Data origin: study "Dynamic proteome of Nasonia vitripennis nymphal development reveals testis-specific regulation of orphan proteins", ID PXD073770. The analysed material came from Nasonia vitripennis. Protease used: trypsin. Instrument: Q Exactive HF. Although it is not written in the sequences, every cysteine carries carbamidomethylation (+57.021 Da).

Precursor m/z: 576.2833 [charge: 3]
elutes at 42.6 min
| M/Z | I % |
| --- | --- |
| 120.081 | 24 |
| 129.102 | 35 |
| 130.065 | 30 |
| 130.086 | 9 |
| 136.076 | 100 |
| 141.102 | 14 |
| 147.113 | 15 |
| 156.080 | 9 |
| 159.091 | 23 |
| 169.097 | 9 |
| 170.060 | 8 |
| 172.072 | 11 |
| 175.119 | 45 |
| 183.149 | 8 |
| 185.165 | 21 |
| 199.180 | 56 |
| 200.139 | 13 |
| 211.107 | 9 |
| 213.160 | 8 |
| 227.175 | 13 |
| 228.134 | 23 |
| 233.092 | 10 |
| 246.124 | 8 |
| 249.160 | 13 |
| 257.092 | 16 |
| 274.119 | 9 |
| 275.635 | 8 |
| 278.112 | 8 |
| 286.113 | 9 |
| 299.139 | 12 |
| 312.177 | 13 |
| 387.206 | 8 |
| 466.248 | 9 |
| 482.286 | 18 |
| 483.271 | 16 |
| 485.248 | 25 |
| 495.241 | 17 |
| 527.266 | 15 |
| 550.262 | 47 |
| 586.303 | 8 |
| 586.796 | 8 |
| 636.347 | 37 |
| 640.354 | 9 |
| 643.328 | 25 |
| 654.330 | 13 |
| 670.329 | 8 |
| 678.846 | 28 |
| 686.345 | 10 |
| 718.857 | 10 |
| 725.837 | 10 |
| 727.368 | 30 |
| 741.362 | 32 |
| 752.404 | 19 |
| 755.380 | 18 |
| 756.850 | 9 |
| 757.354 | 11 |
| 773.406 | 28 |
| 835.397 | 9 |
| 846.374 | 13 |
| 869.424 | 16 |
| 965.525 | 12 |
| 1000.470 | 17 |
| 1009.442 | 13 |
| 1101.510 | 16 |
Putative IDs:
1. WSPANGNNLHGIQYR, very strong, 99%
Chemical formula: C76H111N25O22
Monoisotopic mass: 1725.8336 Da
Cleavages seen: 7 of 14
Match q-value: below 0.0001
Residues whose order the peaks leave open: W1-S2, G6-L9, G11-Y14
Fragment assignments:
  136.076 Imm-Y
  159.091 Imm-W
  175.119 y1
  246.124 a2
  274.119 b2
  286.113 internal NGN
  387.206 y6(2+)
  485.248 y13(3+)
  586.303 y10(2+)
  636.347 y5
  643.328 y11(2+)
  670.329 y12-NH3(2+)
  678.846 y12(2+)
  718.857 y13-NH3(2+)
  727.368 y13(2+)
  773.406 y6